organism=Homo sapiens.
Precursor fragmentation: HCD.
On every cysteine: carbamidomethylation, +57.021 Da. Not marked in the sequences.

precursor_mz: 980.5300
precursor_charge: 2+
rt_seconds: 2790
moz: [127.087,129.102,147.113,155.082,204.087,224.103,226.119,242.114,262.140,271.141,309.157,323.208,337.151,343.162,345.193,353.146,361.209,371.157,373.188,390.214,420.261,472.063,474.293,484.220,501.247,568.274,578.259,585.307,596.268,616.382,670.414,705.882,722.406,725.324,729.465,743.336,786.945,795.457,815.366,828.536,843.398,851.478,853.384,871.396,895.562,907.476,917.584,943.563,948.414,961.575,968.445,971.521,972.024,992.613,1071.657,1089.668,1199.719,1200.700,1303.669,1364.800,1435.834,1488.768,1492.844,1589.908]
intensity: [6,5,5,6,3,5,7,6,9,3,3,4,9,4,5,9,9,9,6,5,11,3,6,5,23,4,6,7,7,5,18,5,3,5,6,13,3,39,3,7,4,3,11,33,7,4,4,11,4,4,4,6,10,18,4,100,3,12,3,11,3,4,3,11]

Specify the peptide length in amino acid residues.
19 residues.

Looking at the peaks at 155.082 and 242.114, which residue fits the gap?
Measured gap 87.032 versus residue mass 87.032: a match to serine (S).

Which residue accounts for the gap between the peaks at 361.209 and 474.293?
gap=113.084; residue=leucine or isoleucine (L/I); residue mass=113.084

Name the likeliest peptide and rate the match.
GPSEPGAFQPPPKPVIVDK
Assignment confidence: 0.99

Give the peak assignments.
a2 127.087 | y1-H2O 129.102 | y1 147.113 | b2 155.082 | b3-H2O 224.103 | int QP 226.119 | b3 242.114 | y2 262.140 | int PPK 323.208 | a4 343.162 | b4-H2O 353.146 | y3 361.209 | b4 371.157 | int FQP 373.188 | int PPPK 420.261 | y4 474.293 | int PGAFQ 501.247 | a7 568.274 | b7-H2O 578.259 | b7 596.268 | int PPPKPV 616.382 | y6 670.414 | b8-H2O 725.324 | b8 743.336 | y15-NH3²⁺ 786.945 | y15²⁺ 795.457 | a9 843.398 | b9-H2O 853.384 | b9 871.396 | y8 895.562 | b18²⁺ 907.476 | b10 968.445 | precursor-H2O²⁺ 971.521 | precursor-NH3²⁺ 972.024 | y9 992.613 | y10-H2O 1071.657 | y10 1089.668 | y11-H2O 1199.719 | y11-NH3 1200.700 | y12 1364.800 | y13 1435.834 | y14 1492.844 | y15 1589.908

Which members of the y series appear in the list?
y1, y2, y3, y4, y6, y8, y9, y10, y12, y13, y14 and y15.

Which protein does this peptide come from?
Large ribosomal subunit protein bL19m (MRPL19, P49406), residues 47 to 65.

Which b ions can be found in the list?
b2, b3, b4, b7, b8, b9, b10 and b18.